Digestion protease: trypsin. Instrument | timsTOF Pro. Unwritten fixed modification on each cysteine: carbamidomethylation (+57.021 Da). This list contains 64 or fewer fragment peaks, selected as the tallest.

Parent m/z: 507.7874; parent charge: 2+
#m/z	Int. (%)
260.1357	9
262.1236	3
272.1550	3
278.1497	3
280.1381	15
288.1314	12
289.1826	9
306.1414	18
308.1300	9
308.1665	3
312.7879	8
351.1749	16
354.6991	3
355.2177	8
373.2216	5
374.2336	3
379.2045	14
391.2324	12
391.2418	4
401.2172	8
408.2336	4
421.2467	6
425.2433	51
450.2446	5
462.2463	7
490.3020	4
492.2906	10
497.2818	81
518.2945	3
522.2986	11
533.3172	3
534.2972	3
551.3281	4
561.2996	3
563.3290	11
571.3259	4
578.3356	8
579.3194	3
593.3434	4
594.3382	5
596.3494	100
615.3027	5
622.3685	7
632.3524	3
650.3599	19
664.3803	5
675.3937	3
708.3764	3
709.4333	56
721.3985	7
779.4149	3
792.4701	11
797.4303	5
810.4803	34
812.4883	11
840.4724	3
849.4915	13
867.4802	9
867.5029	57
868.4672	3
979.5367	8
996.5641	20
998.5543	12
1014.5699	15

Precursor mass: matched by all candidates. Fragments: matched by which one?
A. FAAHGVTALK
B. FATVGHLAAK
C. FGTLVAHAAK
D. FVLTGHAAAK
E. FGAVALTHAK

Answer: C

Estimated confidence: almost certain, 99%
Annotation:
- 289.1826: y3
- 497.2818: y5
- 596.3494: y6
- 709.4333: y7
- 355.2177: y7++
- 810.4803: y8
- 867.5029: y9
- 306.1414: b3
- 518.2945: b5
- 797.4303: b8
- 868.4672: b9
- 408.2336: y4-H2O
- 579.3194: y6-NH3
- 792.4701: y8-H2O
- 849.4915: y9-H2O
- 425.2433: y9-H2O++
- 288.1314: b3-H2O
- 401.2172: b4-H2O
- 571.3259: b6-H2O
- 708.3764: b7-H2O
- 354.6991: b7-H2O++
- 779.4149: b8-H2O
- 278.1497: a3
- 490.3020: a5
- 840.4724: a9
- 1014.5699: p
- 280.1381: int(AHA)
- 351.1749: int(AHAA)
- 379.2045: int(VAHA)